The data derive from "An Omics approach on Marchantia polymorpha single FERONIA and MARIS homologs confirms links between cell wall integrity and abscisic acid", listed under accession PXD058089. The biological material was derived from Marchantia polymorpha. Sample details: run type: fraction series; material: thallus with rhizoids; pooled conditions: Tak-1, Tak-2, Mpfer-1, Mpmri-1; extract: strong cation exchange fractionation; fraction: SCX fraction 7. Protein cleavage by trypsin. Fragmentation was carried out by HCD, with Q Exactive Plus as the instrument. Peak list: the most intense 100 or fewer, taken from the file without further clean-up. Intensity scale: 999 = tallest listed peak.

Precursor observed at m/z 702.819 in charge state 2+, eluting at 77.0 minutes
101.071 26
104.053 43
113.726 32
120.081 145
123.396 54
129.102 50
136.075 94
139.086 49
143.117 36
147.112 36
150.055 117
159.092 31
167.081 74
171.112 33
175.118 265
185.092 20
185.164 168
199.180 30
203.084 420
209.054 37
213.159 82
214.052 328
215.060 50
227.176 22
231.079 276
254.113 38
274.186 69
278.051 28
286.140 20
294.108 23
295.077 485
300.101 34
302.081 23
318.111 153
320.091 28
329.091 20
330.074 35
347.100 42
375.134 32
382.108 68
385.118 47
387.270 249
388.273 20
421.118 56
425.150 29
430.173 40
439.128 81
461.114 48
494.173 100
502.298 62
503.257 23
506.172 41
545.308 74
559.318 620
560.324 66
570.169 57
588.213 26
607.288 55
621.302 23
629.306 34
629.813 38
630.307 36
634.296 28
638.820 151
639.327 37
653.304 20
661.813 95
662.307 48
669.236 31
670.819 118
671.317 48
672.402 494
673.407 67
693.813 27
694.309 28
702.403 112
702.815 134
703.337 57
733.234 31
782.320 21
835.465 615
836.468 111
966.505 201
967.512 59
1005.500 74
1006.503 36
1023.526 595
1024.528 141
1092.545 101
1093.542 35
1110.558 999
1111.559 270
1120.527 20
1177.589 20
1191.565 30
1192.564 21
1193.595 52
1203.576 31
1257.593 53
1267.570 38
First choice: M[Oxidation]M[Oxidation]SGMYLGDLVR (99%)
Elemental formula: C58H97N15O19S3 | Theoretical neutral mass: 1403.6247 Da | Share of listed intensity explained: 71% | Bonds covered: 11 of 11 | Neutral mass: 1403.623 Da
Peaks accounted for: 1110.558 y10 | 559.318 y5 | 835.465 y7 | 1023.526 y9 | 672.402 y6 | 295.077 b2 | 231.079 b2-CH4SO | 1111.559 y10 M+1 | 175.118 y1 | 387.270 y3 | 966.505 y8 | 185.164 internal LV-CO | 318.111 b3-CH4SO | 1024.528 y9 M+1 | 702.815 p²⁺ | 670.819 p-CH4SO²⁺ | 836.468 y7 M+1 | 1092.545 y10-H2O | 136.075 imm Y | 213.159 internal LV | 439.128 b4 | 274.186 y2 | 382.108 b3 | 673.407 y6 M+1 | 560.324 y5 M+1 | 502.298 y4 | 967.512 y8 M+1 | 570.169 b5 | 421.118 b4-H2O | 1257.593 y11 | 1193.595 y11-CH4SO | 671.317 p-CH4SO²⁺ M+1 | 104.053 imm M | 506.172 b5-CH4SO | 629.813 y11²⁺ M+1 | 143.117 internal LG-CO | 1093.542 y10-H2O M+1 | 629.306 y11²⁺ | 171.112 internal LG | 375.134 b4-CH4SO | 733.234 b6 | 669.236 b6-CH4SO | 694.309 p-NH3²⁺ | 693.813 p-H2O²⁺ | 503.257 y9-H2O²⁺ | 782.320 b7-CH4SO | 388.273 y3 M+1 | 286.140 internal LGD